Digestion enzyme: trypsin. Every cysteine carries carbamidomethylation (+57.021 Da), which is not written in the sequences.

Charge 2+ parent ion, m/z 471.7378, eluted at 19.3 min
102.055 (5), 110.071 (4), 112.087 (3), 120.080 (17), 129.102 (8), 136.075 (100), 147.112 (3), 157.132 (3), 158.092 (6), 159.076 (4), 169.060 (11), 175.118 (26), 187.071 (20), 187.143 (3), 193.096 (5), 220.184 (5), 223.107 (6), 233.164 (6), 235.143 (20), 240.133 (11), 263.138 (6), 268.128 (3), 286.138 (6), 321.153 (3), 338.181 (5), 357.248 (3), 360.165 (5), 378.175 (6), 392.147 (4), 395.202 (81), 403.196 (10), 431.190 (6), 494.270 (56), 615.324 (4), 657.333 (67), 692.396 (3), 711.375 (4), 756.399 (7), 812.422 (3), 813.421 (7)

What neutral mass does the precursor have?
941.461 Da, obtained as 2 × (m/z − 1.00728).

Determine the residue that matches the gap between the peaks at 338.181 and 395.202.
The difference is 57.021, which corresponds to glycine (G), residue mass 57.021.

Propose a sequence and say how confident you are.
  EGVYVGYR	99%

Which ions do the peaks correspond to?
a1 (102.055); imm(R-NH3) (112.087); imm(Y) (136.075); y1-NH3 (158.092); a2 (159.076); b2-H2O (169.060); y1 (175.118); b2 (187.071); VY-CO internal (235.143); VY internal (263.138); b3-H2O (268.128); b3 (286.138); y2-NH3 (321.153); y2 (338.181); y3-NH3 (378.175); y3 (395.202); b4-H2O (431.190); y4 (494.270); y5 (657.333); y6 (756.399); y7 (813.421)

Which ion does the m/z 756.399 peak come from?
m/z 756.399 is assigned as y6, that is, the last 6 residues (VYVGYR), charge 1+.

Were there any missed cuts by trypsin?
No missed cleavages.